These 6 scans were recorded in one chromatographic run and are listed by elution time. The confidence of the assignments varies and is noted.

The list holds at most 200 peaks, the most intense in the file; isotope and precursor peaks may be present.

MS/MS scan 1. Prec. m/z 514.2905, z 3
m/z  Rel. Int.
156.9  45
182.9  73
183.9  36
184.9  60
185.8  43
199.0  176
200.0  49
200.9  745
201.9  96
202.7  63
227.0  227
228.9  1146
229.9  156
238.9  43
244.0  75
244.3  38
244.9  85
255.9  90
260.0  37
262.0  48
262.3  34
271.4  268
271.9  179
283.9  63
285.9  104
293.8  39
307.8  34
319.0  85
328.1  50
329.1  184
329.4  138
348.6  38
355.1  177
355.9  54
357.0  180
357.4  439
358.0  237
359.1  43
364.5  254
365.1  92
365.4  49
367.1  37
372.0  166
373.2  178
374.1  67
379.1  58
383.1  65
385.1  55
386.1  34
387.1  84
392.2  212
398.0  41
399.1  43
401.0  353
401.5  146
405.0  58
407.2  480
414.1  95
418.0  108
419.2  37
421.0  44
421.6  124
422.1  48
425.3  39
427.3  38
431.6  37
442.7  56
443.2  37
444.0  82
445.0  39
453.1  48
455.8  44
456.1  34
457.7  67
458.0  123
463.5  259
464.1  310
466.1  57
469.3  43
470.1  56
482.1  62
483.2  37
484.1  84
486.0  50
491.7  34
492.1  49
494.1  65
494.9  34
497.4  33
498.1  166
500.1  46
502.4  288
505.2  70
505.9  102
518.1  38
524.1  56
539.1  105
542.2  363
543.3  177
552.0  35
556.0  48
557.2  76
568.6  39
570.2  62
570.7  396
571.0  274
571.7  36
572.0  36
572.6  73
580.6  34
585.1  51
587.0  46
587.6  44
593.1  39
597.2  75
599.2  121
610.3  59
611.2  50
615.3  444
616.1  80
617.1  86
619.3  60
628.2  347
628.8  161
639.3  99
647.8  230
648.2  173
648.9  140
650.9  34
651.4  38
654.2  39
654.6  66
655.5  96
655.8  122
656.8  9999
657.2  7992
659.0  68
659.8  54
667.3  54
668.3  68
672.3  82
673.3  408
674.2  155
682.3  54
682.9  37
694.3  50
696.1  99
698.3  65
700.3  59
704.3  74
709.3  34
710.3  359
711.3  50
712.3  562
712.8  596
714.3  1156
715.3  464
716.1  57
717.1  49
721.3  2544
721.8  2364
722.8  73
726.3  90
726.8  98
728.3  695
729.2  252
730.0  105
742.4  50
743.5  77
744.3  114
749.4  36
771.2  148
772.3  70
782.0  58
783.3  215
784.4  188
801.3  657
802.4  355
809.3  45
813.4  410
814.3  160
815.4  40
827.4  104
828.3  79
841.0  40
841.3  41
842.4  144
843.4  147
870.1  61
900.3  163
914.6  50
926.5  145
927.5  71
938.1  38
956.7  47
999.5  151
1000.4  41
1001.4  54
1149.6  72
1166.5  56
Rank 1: VEGDTIIVGN[+0.9840]GKPIK
Assignment confidence: 95%
Next best: nothing close
PTMs: deamidation on N10
Formula: C68H117N17O23
Error: -0.7 ppm
Peak assignments: 228.9 is b2, 364.5 is b7^2, 401.0 is b4, 407.2 is y8^2, 542.2 is y5, 570.7 is y11^2, 615.3 is b6, 616.1 is b6 iso1, 628.2 is y12^2, 647.8 is y13-H2O^2, 656.8 is y13^2, 657.2 is y6, 710.3 is b7-H2O, 711.3 is b7-H2O iso1, 712.3 is y14-H2O^2, 714.3 is y7, 715.3 is y7 iso1, 721.3 is y14^2, 728.3 is b7, 729.2 is b7 iso1, 813.4 is y8, 814.3 is y8 iso1

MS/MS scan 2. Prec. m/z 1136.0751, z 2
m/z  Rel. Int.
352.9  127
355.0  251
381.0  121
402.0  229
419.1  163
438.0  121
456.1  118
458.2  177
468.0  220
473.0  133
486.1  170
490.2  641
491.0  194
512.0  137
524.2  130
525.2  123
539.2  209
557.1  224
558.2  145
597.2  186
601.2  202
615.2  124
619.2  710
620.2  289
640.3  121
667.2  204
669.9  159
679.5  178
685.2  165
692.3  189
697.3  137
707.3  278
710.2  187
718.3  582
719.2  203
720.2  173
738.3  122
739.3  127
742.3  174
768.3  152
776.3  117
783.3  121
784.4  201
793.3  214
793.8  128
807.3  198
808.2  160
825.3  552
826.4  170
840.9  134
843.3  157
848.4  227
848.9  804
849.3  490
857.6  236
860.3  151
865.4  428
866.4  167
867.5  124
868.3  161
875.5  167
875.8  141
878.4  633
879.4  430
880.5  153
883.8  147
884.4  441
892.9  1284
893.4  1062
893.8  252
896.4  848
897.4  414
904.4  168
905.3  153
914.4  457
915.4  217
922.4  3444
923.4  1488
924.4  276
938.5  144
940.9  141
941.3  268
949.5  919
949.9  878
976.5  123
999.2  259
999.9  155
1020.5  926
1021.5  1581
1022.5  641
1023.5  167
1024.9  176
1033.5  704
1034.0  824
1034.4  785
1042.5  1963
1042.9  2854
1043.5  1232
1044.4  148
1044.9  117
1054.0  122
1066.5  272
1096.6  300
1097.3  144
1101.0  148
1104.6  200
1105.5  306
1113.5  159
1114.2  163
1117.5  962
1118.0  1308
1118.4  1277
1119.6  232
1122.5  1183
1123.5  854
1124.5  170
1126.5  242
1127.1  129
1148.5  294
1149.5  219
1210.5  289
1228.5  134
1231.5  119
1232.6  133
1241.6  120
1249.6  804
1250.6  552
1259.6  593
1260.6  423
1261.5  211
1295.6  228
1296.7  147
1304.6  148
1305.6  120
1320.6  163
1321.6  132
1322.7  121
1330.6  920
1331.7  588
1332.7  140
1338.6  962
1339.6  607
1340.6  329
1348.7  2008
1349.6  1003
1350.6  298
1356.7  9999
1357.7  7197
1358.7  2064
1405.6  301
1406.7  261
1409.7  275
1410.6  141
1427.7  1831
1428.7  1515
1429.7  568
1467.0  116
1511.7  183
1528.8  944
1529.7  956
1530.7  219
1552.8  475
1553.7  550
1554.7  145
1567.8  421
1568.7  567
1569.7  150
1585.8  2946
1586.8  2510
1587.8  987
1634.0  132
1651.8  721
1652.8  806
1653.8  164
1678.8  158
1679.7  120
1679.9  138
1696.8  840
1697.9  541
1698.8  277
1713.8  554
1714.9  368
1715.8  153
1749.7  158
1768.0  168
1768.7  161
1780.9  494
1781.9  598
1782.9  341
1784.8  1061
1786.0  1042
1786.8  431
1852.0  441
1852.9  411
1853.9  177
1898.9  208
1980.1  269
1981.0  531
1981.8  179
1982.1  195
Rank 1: ADSVIAQGTAPHTVGFVEAQGSK picked at isotope +1
Assignment confidence: 99%
Next best: nothing close
PTMs: none
Formula: C98H156N28O34
Peak assignments: 490.2 is y5, 491.0 is y5 iso1, 619.2 is y6, 620.2 is y6 iso1, 718.3 is y7, 719.2 is y7 iso1, 825.3 is b9-H2O, 857.6 is y17^2, 865.4 is y8, 866.4 is y8 iso1, 892.9 is y18^2, 896.4 is b10-H2O, 914.4 is b10, 915.4 is b10 iso1, 922.4 is y9, 923.4 is y9 iso1, 949.5 is y19^2, 1021.5 is y10, 1022.5 is y10 iso1, 1042.5 is y21^2, 1105.5 is y11-NH3, 1122.5 is y11, 1123.5 is y11 iso1, 1148.5 is b12, 1149.5 is b12 iso1, 1249.6 is b13, 1250.6 is b13 iso1, 1259.6 is y12, 1260.6 is y12 iso1, 1330.6 is b14-H2O, 1338.6 is y13-H2O, 1348.7 is b14, 1349.6 is b14 iso1, 1356.7 is y13, 1357.7 is y13 iso1, 1405.6 is b15, 1406.7 is b15 iso1, 1409.7 is y14-H2O, 1427.7 is y14, 1428.7 is y14 iso1, 1528.8 is y15, 1529.7 is y15 iso1, 1552.8 is b16, 1553.7 is b16 iso1, 1567.8 is y16-H2O, 1568.7 is y16-NH3, 1569.7 is y16-NH3 iso1, 1585.8 is y16, 1586.8 is y16 iso1, 1651.8 is b17, 1652.8 is b17 iso1, 1696.8 is y17-NH3, 1697.9 is y17-NH3 iso1, 1713.8 is y17, 1714.9 is y17 iso1, 1780.9 is b18, 1781.9 is b18 iso1, 1784.8 is y18, 1786.0 is y18 iso1, 1852.0 is b19, 1852.9 is b19 iso1

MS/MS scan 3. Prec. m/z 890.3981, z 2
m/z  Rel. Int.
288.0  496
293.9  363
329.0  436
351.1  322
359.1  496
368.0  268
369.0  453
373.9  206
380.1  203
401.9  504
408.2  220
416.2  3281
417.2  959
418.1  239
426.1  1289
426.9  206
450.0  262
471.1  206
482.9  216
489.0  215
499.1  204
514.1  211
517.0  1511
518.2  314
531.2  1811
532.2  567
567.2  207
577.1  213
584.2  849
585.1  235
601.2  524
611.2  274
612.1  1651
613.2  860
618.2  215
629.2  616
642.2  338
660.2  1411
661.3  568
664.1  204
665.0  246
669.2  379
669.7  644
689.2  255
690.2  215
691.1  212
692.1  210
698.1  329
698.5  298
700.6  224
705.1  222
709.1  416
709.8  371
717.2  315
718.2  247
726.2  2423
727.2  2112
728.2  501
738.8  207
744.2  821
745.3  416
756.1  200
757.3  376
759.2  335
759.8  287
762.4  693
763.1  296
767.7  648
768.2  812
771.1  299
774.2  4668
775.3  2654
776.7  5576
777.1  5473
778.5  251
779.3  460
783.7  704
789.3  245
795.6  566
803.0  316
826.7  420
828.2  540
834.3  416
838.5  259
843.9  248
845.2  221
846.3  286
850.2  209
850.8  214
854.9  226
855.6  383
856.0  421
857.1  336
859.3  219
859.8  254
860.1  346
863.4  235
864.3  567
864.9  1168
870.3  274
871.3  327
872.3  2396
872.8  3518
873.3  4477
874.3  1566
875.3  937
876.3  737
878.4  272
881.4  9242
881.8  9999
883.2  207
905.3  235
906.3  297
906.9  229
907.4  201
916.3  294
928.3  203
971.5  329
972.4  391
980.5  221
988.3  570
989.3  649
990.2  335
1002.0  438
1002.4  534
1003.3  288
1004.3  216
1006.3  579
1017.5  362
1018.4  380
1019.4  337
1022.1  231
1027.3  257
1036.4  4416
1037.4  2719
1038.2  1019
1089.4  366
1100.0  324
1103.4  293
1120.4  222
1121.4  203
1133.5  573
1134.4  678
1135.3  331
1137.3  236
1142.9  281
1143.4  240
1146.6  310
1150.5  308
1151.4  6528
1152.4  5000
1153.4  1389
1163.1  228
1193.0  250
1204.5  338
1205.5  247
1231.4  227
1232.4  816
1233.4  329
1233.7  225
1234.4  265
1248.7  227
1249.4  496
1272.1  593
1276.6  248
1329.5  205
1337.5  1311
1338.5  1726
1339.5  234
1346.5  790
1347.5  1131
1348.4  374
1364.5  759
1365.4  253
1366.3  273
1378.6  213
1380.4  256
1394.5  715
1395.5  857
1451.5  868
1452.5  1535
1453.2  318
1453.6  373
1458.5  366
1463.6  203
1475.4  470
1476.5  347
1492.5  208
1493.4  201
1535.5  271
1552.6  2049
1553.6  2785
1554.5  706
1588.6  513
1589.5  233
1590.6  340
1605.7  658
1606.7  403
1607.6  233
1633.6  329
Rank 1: QVTGGWDFDNEDGAIR
Assignment confidence: 99%
Next best: nothing close
PTMs: none
Formula: C76H110N22O28
Error: -2.4 ppm
Termini: one end was not made by the enzyme
Peak assignments: 329.0 is b3, 359.1 is y3, 416.2 is y4, 417.2 is y4 iso1, 426.1 is b5-NH3, 426.9 is b5-NH3 iso1, 514.1 is y5-NH3, 531.2 is y5, 532.2 is y5 iso1, 601.2 is a6, 611.2 is b6-H2O, 612.1 is b6-NH3, 613.2 is b6-NH3 iso1, 629.2 is b6, 642.2 is y6-H2O, 660.2 is y6, 661.3 is y6 iso1, 726.2 is b7-H2O, 744.2 is b7, 745.3 is b7 iso1, 757.3 is y7-NH3, 774.2 is y7, 775.3 is y7 iso1, 776.7 is y14^2, 871.3 is y8-H2O, 872.3 is y8-NH3, 873.3 is b8-H2O, 881.4 is p-H2O^2, 988.3 is b9-H2O, 989.3 is b9-NH3, 990.2 is b9-NH3 iso1, 1006.3 is b9, 1036.4 is y9, 1037.4 is y9 iso1, 1103.4 is b10-NH3, 1120.4 is b10, 1134.4 is y10-NH3, 1135.3 is y10-NH3 iso1, 1151.4 is y10, 1152.4 is y10 iso1, 1231.4 is b11-H2O, 1232.4 is b11-NH3, 1233.4 is b11-NH3 iso1, 1249.4 is b11, 1337.5 is y11, 1346.5 is b12-H2O, 1347.5 is b12-NH3, 1348.4 is b12-NH3 iso1, 1364.5 is b12, 1365.4 is b12 iso1, 1394.5 is y12, 1451.5 is y13, 1492.5 is b14, 1493.4 is b14 iso1, 1535.5 is y14-NH3, 1552.6 is y14, 1633.6 is y15-H2O

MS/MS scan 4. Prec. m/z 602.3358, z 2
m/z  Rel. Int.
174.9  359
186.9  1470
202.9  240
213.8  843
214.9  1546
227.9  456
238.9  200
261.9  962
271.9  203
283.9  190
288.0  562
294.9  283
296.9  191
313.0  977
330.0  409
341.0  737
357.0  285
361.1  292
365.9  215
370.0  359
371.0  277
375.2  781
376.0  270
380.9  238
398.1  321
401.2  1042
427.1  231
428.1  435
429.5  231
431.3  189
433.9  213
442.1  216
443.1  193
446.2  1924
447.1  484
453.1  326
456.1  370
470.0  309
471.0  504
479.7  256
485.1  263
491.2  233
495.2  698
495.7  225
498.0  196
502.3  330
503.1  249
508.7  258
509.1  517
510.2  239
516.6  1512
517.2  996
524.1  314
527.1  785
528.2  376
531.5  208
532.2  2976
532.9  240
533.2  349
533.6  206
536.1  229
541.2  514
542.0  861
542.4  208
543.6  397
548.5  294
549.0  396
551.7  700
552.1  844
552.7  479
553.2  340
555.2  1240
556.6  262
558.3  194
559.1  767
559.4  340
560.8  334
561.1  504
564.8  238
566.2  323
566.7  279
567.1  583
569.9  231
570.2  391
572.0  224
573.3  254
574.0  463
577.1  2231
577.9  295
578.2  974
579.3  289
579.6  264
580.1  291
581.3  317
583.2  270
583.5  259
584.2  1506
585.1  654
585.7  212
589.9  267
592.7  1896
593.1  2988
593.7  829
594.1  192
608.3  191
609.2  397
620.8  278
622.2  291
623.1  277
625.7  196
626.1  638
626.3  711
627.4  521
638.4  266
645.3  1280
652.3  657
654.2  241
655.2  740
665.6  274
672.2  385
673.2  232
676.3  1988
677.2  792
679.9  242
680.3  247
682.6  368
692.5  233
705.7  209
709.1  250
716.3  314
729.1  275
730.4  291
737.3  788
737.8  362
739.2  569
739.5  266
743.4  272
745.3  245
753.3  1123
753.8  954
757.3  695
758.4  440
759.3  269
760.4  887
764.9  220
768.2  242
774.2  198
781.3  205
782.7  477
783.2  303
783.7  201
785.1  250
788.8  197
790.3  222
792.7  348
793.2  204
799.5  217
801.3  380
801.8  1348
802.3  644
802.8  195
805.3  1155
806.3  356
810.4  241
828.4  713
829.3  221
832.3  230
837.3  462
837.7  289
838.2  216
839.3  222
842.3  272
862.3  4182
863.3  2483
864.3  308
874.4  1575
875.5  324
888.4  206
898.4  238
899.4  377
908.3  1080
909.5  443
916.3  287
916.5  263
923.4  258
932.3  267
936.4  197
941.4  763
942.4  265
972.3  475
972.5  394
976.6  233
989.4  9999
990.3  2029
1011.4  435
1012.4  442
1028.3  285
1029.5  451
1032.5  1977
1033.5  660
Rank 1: VAGLGEVMALSR picked at isotope +1
Assignment confidence: 90%
Next best: nothing close
PTMs: none
Formula: C51H91N15O16S
Peak assignments: 261.9 is y2, 375.2 is y3, 376.0 is y3 iso1, 398.1 is b5, 446.2 is y4, 447.1 is y4 iso1, 516.6 is y10^2, 552.1 is y11^2, 577.1 is y5, 577.9 is y5 iso1, 592.7 is p-H2O^2, 608.3 is b7-H2O, 626.3 is b7, 676.3 is y6, 677.2 is y6 iso1, 757.3 is b8, 758.4 is b8 iso1, 805.3 is y7, 806.3 is y7 iso1, 810.4 is b9-H2O, 828.4 is b9, 829.3 is b9 iso1, 862.3 is y8, 863.3 is y8 iso1, 923.4 is b10-H2O, 1032.5 is y10, 1033.5 is y10 iso1

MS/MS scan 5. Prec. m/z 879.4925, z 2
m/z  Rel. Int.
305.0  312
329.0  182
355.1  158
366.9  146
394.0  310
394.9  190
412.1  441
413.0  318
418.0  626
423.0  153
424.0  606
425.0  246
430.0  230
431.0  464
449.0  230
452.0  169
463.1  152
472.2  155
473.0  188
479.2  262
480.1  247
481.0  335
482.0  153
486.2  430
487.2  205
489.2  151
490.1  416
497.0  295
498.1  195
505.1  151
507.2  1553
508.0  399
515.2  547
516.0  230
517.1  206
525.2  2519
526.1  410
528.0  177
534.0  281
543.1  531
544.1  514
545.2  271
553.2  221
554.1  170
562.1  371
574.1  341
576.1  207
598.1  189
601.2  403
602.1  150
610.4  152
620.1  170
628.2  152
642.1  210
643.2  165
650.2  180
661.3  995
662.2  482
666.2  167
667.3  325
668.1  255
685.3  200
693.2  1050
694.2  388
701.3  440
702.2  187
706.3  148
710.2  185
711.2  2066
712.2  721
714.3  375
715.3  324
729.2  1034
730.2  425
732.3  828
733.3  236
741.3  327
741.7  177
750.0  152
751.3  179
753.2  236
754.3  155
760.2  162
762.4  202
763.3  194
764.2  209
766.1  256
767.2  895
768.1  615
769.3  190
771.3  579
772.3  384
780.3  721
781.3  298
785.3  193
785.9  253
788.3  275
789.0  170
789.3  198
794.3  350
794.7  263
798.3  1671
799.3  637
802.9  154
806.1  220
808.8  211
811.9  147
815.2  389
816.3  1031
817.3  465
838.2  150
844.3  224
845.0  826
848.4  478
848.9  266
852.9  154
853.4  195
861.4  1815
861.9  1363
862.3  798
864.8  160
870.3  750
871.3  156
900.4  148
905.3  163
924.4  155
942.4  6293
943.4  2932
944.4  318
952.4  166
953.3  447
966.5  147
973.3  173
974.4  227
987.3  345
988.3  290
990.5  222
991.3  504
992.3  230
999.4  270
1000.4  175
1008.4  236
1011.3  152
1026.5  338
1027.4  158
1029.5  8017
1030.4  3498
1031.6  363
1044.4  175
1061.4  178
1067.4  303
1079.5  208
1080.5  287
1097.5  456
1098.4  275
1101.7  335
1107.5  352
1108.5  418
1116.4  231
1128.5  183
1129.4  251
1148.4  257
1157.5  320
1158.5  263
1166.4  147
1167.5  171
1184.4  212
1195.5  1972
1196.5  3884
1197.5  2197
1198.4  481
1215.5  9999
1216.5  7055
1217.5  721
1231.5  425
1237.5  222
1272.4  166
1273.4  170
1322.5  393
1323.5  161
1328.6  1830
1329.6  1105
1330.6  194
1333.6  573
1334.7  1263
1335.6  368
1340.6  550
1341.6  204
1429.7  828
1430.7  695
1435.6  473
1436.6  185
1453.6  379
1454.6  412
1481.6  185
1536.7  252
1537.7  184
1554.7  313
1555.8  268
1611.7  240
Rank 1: GLGTTIWSPLASGVLTGK
Assignment confidence: 99%
Next best: nothing close
PTMs: none
Formula: C80H132N20O24
Error: -1.1 ppm
Termini: one end was not made by the enzyme
Peak assignments: 305.0 is y3, 412.1 is b5-H2O, 525.2 is b6-H2O, 526.1 is b6-H2O iso1, 543.1 is b6, 661.3 is y7, 662.2 is y7 iso1, 701.3 is a7, 711.2 is b7-H2O, 712.2 is b7-H2O iso1, 714.3 is y8-H2O, 729.2 is b7, 730.2 is b7 iso1, 732.3 is y8, 733.3 is y8 iso1, 788.3 is a8, 798.3 is b8-H2O, 799.3 is b8-H2O iso1, 816.3 is b8, 817.3 is b8 iso1, 942.4 is y10, 943.4 is y10 iso1, 1008.4 is b10-H2O, 1026.5 is b10, 1027.4 is b10 iso1, 1029.5 is y11, 1030.4 is y11 iso1, 1079.5 is b11-H2O, 1097.5 is b11, 1098.4 is b11 iso1, 1215.5 is y12, 1216.5 is y12 iso1, 1328.6 is y13, 1329.6 is y13 iso1, 1340.6 is b14, 1341.6 is b14 iso1, 1429.7 is y14, 1430.7 is y14 iso1, 1435.6 is b15-H2O, 1436.6 is b15-H2O iso1, 1536.7 is b16-H2O, 1537.7 is b16-H2O iso1, 1554.7 is b16, 1555.8 is b16 iso1, 1611.7 is b17

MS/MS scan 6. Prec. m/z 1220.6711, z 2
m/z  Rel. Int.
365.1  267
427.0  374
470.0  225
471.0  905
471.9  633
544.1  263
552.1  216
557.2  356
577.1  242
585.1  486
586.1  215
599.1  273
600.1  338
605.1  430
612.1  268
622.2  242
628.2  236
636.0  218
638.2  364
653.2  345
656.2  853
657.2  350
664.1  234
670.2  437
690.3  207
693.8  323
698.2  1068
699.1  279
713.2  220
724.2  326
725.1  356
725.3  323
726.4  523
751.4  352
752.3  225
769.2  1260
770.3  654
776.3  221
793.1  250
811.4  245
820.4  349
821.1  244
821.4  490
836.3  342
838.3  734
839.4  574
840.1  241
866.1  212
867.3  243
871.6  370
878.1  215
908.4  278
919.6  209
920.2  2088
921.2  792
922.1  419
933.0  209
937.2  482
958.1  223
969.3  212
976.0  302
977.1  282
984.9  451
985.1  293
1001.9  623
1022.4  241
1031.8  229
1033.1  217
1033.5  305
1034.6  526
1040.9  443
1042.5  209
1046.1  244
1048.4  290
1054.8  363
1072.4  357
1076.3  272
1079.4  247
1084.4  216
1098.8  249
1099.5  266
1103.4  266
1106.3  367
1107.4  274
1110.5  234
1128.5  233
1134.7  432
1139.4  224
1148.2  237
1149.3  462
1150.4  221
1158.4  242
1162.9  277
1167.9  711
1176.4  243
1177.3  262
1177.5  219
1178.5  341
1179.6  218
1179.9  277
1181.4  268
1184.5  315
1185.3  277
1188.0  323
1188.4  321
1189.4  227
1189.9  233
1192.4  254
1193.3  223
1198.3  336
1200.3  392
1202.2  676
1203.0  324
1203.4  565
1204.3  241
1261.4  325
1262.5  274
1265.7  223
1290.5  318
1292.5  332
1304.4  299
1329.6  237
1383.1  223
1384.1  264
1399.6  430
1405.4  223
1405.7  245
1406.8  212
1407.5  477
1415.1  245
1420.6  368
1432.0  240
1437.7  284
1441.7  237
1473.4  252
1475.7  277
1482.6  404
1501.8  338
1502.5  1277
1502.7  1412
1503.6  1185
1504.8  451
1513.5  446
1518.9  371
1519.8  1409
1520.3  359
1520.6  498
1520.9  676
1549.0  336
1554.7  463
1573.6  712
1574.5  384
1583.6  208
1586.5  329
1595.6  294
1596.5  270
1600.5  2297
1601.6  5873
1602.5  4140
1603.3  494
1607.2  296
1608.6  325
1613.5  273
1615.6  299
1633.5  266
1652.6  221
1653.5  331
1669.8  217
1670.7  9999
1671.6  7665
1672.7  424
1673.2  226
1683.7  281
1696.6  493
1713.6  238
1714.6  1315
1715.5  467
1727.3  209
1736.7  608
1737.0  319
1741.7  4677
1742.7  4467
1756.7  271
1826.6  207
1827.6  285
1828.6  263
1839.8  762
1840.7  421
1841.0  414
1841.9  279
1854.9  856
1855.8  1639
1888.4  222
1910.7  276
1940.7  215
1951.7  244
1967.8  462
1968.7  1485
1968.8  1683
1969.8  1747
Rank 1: LAGMVLIAPAPDFTSELIEPNLK picked at isotope +1
Assignment confidence: 55%
Next best: nothing close
Peak assignments: 471.0 is y4, 557.2 is a6, 585.1 is b6, 586.1 is b6 iso1, 600.1 is y5, 670.2 is a7, 698.2 is b7, 699.1 is b7 iso1, 713.2 is y6, 751.4 is b8-H2O, 769.2 is b8, 770.3 is b8 iso1, 838.3 is a9, 1042.5 is y9, 1290.5 is y11, 1502.7 is y13, 1503.6 is y13 iso1, 1573.6 is y14, 1574.5 is y14 iso1, 1595.6 is b16-H2O, 1596.5 is b16-H2O iso1, 1613.5 is b16, 1670.7 is y15, 1671.6 is y15 iso1, 1741.7 is y16, 1742.7 is y16 iso1, 1839.8 is b18, 1840.7 is b18 iso1, 1854.9 is y17, 1967.8 is y18, 1968.8 is b19, 1969.8 is b19 iso1

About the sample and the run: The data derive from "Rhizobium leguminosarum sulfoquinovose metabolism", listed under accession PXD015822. Organism: Rhizobium cf. leguminosarum. The study examines how Rhizobium leguminosarum metabolises sulfoquinovose by comparing whole-cell proteomes of cultures grown with and without sulfoquinovose. Five biological replicates per growth condition were analysed by label-free quantification. Whole-cell lysates in SDS buffer, acetone precipitation, urea/thiourea resuspension, TCEP reduction, chloroacetamide alkylation, overnight trypsin digestion, C18 StageTip cleanup; label-free DDA on LTQ Orbitrap Elite. Sample details: material: whole cell lysate; treatment: sulfoquinovose. Proteins were cut into peptides with trypsin. Instrument: LTQ Orbitrap Elite (fragmentation by CID). Low-resolution MS/MS; allow 0.5 m/z on fragment masses.